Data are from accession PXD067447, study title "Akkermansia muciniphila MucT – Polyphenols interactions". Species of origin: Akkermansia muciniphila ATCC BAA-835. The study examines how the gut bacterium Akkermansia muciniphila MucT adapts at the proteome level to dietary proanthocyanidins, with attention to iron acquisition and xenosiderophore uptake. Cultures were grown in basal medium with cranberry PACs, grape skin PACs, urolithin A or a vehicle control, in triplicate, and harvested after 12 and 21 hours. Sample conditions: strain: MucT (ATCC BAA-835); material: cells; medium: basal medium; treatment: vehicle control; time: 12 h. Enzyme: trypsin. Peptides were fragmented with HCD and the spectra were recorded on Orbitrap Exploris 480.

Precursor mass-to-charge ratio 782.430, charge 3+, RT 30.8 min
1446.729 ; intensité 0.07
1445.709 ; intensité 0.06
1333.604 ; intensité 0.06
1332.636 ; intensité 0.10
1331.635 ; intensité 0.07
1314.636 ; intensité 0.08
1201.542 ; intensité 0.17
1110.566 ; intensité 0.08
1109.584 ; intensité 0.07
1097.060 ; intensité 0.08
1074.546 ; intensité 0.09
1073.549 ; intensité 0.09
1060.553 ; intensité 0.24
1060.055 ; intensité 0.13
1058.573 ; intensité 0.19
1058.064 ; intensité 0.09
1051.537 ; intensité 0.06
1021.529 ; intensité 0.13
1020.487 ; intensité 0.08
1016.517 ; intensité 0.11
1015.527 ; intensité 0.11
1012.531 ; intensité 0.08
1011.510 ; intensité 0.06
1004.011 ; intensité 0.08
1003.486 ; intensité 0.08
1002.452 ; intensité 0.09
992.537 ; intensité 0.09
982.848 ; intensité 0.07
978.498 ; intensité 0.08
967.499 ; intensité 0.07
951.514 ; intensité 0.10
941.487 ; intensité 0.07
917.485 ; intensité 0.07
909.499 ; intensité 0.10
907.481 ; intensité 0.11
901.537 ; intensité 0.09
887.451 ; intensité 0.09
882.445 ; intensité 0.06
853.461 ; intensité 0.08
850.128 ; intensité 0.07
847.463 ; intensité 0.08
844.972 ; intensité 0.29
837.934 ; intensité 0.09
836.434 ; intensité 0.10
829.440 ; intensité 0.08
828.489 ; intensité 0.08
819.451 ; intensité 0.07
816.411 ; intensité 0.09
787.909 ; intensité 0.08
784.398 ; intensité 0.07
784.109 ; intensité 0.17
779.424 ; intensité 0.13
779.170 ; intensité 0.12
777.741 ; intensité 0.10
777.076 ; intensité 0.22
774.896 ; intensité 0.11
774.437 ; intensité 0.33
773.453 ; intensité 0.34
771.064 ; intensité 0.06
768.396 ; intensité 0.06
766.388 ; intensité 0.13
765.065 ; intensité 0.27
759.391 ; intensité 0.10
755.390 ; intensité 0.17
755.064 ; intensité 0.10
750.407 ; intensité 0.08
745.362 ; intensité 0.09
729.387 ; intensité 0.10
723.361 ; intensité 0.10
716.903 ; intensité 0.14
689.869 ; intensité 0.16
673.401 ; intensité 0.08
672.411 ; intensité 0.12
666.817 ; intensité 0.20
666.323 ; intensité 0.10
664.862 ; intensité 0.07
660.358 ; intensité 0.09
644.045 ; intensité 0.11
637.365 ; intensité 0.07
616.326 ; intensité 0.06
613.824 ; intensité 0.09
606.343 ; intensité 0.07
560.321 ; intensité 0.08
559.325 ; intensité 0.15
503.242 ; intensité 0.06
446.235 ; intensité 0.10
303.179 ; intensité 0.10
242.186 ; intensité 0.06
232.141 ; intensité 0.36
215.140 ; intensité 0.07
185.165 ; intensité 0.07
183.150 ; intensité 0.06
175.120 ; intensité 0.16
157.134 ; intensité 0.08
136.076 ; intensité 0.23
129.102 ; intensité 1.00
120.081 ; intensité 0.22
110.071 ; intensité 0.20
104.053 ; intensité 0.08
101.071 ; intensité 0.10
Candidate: KVISGRDMADEELKTLIVDGR
How sure: fairly high, 90%
Modifications: none | Formula: C99H173N29O34S | Calculated monoisotopic mass: 2344.2420 Da | Share of listed intensity explained: 16% | Protein's organism: Akkermansia muciniphila | Measured neutral mass: 2344.268 Da
Fragment assignments: 104.05 (imm M); 175.12 (y1+); 232.14 (y2+); 446.24 (y4+); 559.33 (y5+); 666.32 (b12++); 672.41 (y6+); 773.45 (y7+); 901.54 (y8+); 941.49 (b9-NH3+); 1073.55 (b10+); 1074.55 (b10+ iso1); 1331.64 (b12+); 1332.64 (b12+ iso1)